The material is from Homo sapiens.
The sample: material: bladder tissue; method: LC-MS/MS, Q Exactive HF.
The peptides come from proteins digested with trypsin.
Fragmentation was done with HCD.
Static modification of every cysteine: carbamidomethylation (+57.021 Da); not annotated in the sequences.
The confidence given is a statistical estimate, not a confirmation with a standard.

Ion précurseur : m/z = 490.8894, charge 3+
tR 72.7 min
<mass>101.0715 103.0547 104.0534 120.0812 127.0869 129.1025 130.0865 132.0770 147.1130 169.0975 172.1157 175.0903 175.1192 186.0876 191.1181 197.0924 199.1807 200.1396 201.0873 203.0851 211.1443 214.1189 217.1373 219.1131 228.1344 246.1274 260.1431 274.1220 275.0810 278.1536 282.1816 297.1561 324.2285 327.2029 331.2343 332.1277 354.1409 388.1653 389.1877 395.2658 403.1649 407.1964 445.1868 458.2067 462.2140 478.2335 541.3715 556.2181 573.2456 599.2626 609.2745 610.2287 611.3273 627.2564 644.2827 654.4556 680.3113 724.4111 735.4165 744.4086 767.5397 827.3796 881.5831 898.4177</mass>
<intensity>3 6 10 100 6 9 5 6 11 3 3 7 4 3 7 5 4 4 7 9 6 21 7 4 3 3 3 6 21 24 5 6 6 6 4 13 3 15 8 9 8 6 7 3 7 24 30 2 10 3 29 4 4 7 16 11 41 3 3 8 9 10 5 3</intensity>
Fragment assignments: immonium Q = 101.07, immonium M = 104.05, immonium F = 120.08, y1-H2O = 129.10, y1-NH3 = 130.09, y1 = 147.11, int. AM-CO = 175.09, int. GQ = 186.09, int. AF-CO = 191.12, int. AE = 201.09, int. AM = 203.09, int. AF = 219.11, int. CI-CO = 246.13, y2-H2O = 260.14, int. CI = 274.12, b2 = 275.08, y2 = 278.15, int. MAE = 332.13, b3 = 388.17, y3-H2O = 389.19, int. AMAE = 403.16, y3 = 407.20, b4 = 445.19, y4 = 478.23, b5-NH3 = 556.22, b5 = 573.25, y5 = 609.27, b6-NH3 = 627.26, b6 = 644.28, y6 = 680.31, y7 = 827.38, y8 = 898.42
Best candidate: NCIGQAFAMAEMK, 99%
Formula: C61H99N17O19S3 | Calculated mass: 1469.6465 Da | Intensity explained: 68% | Bond coverage: 11 of 12 | Measured neutral mass: 1469.646 Da | Residues the ladder does not order: N1-C2